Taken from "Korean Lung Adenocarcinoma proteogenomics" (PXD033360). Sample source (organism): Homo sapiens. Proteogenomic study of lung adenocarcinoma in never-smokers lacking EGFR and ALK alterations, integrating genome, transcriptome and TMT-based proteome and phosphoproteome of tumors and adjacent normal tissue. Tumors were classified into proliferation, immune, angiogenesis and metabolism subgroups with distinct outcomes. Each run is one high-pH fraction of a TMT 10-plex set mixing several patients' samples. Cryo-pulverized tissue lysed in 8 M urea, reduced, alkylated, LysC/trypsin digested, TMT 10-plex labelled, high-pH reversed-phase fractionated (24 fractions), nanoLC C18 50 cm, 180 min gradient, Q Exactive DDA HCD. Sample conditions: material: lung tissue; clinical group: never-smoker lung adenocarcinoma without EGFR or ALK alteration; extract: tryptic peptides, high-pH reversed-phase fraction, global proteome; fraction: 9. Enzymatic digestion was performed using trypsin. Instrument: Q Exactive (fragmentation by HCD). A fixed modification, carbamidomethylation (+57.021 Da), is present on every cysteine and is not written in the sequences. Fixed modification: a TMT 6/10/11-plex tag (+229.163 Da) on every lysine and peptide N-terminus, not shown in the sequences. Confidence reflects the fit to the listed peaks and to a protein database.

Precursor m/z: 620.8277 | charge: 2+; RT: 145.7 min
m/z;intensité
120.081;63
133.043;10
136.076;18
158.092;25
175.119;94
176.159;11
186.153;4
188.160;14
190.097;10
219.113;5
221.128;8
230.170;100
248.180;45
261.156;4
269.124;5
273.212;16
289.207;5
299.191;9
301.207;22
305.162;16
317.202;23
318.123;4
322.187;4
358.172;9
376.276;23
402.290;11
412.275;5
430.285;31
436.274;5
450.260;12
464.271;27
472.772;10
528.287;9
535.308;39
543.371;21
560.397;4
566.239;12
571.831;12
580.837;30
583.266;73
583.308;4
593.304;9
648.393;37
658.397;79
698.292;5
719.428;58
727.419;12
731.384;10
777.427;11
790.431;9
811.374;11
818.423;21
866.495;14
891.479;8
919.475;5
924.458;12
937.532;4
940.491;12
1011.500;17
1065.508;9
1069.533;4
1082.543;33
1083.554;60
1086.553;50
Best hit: SLLDCTFR
Probability correct: 90%
Modified residues: only the fixed ones; Molecular formula: C51[13C]4H90N13[15N]O16S; Calculated mass: 1239.6484 Da; Share of listed intensity explained: 48%; Backbone bonds with an ion: 7 of 7; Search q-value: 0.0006; Protein match: Mediator of RNA polymerase II transcription subunit 14 (MED14, O60244); Location: 704-711; Taxon: Homo sapiens; Residues the ladder does not order: none
Annotated peaks: imm F 120.081; imm C(cam) 133.043; y1-NH3 158.092; y1 175.119; whole tag 230.170; a1 289.207; y2-NH3 305.162; b1 317.202; y2 322.187; a2 402.290; b2-H2O 412.275; b2 430.285; b3 543.371; y4-NH3 566.239; y4 583.266; b4 658.397; y5 698.292; a5 790.431; y6 811.374; b5 818.423; a6 891.479; b6 919.475; y7 924.458
Likely interfering peptide: AYALAFAER/2 at m/z 620.85, with b2 464.271; b3 535.308; y5 593.304; b4 648.393; b5 719.428; y7 777.427; b6 866.495; b7 937.532; y8 940.491